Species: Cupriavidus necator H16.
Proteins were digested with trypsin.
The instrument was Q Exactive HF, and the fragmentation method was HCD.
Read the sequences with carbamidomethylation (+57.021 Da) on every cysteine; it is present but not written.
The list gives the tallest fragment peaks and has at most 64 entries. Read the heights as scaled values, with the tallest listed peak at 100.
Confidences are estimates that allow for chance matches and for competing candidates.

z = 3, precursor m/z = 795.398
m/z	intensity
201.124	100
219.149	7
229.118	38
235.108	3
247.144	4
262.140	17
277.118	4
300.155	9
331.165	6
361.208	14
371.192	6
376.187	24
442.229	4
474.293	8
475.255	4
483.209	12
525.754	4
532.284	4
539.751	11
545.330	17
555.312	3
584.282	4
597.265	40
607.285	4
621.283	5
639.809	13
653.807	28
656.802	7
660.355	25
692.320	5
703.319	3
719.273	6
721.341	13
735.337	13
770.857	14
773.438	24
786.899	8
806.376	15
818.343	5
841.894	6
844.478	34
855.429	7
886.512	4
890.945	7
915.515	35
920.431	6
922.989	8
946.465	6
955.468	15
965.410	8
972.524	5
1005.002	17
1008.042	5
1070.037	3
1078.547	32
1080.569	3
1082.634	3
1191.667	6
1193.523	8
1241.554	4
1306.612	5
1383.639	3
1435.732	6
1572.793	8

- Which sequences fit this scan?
  DIFVEAHHEDLYAAIDALVDK, 0.99

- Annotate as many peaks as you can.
  262.140 is y2, 361.208 is y3, 474.293 is y4, 545.330 is y5, 660.355 is y6, 773.438 is y7, 844.478 is y8, 915.515 is y9, 1191.667 is y11, 1435.732 is y13, 1572.793 is y14, 786.899 is y14²⁺, 855.429 is y15²⁺, 890.945 is y16²⁺, 955.468 is y17²⁺, 1005.002 is y18²⁺, 229.118 is b2, 376.187 is b3, 475.255 is b4, 539.751 is b9²⁺, 1193.523 is b10, 597.265 is b10²⁺, 1306.612 is b11, 653.807 is b11²⁺, 735.337 is b12²⁺, 770.857 is b13²⁺, 806.376 is b14²⁺, 920.431 is b16²⁺, 946.465 is y17-H2O²⁺, 201.124 is a2, 219.149 is int(FV-CO), 235.108 is int(YA), 247.144 is int(FV), 300.155 is int(VEA), 371.192 is int(AAID)

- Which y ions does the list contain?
  y2, y3, y4, y5, y6, y7, y8, y9, y11, y13, y14, y15, y16, y17 and y18.

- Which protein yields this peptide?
  Ribosome hibernation promoting factor (hpf, P28613), residues 65 to 85.

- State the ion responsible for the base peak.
  m/z 201.124 is identified as a2, representing the first 2 residues (DI), charge 1+, minus CO.

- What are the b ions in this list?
  b2, b3, b4, b9, b10, b11, b12, b13, b14 and b16.